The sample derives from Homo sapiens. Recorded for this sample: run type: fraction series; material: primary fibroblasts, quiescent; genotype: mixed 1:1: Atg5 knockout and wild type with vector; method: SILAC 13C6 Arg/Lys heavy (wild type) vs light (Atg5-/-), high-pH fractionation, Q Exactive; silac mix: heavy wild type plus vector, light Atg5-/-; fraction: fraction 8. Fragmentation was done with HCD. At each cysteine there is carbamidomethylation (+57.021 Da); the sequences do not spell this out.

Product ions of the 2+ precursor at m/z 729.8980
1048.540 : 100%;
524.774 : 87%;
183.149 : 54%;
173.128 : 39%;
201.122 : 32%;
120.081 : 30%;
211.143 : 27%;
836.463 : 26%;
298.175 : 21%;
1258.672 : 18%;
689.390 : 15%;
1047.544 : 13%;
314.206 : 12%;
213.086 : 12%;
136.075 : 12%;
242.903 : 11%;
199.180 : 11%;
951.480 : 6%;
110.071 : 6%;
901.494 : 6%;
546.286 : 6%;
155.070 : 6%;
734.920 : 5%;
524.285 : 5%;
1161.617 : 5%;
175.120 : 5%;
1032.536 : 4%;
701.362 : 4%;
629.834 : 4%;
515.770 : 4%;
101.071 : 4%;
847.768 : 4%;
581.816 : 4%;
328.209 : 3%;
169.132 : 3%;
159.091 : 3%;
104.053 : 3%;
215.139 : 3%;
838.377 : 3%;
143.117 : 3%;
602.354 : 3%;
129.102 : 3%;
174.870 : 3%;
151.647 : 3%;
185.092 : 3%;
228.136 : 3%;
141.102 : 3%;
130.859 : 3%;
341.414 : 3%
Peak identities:
y1	175.120
y5	602.354
y6	689.390
y7	836.463
y8	951.480
y9	1048.540
y9^2	524.774
y10	1161.617
y11	1258.672
y11^2	629.834
b2	201.122
b3	298.175
y9-H2O^2	515.770
a2	173.128
internal-LP-CO	183.149
internal-PN[+0.9840]-CO	185.092
internal-LP	211.143
internal-PN[+0.9840]	213.086
immonium F	120.081
Candidates:
* SLPLPN[+0.9840]FSSLNLR [99%]
Precursor neutral mass: 1457.781 Da
Order not fixed by the main ion series: S1-L2, S9-L12